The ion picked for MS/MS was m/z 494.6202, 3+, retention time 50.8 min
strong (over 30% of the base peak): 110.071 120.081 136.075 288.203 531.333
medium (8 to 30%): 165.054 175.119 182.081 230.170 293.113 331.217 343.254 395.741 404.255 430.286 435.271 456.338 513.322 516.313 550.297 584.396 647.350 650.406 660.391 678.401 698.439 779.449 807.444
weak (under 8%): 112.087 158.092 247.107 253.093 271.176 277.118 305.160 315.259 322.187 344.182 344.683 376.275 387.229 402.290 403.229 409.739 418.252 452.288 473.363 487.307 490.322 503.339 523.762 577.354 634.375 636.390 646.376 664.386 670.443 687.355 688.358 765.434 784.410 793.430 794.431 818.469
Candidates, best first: {"(tmt)-ILQNHMLDLR": 0.99}
Modified residues: a TMT 6/10/11-plex tag on the N-terminus | Elemental formula: C62[13C]4H113N18[15N]O17S | Theoretical neutral mass: 1480.8387 Da | Mass error: +0.0 ppm | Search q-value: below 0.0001 | From protein: Glucokinase regulatory protein (Gckr, Q91X44) | Residues: 500-509 | Protein's organism: Mus musculus | Measured neutral mass: 1480.839 Da
Ion assignments: 110.071 (immonium H); 112.087 (immonium R-17); 158.092 (y1-17); 175.119 (y1); 230.170 (tag ion); 271.176 (y2-17); 288.203 (y2); 315.259 (a1); 343.254 (b1); 403.229 (y3); 409.739 (b5-17^2); 418.252 (b5^2); 456.338 (b2); 516.313 (y4); 584.396 (b3); 647.350 (y5); 670.443 (a4); 698.439 (b4); 784.410 (y6); 818.469 (b5-17)
Another precursor seems to contribute: (tmt)-IFSSEHDIFR/3 at m/z 493.93, with 322.187 (y2); 435.271 (y3); 490.322 (b2); 550.297 (y4); 577.354 (b3); 664.386 (b4); 687.355 (y5); 793.430 (b5)

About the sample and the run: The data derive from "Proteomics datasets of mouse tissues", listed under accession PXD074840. Derived from Mus musculus. Conditions of this sample: strain: C57BL/6N; sex: male and female mixed in TMT set. The protein sample was treated with trypsin for digestion. Mass spectrometer: Orbitrap Exploris 240. Fragmentation method: HCD.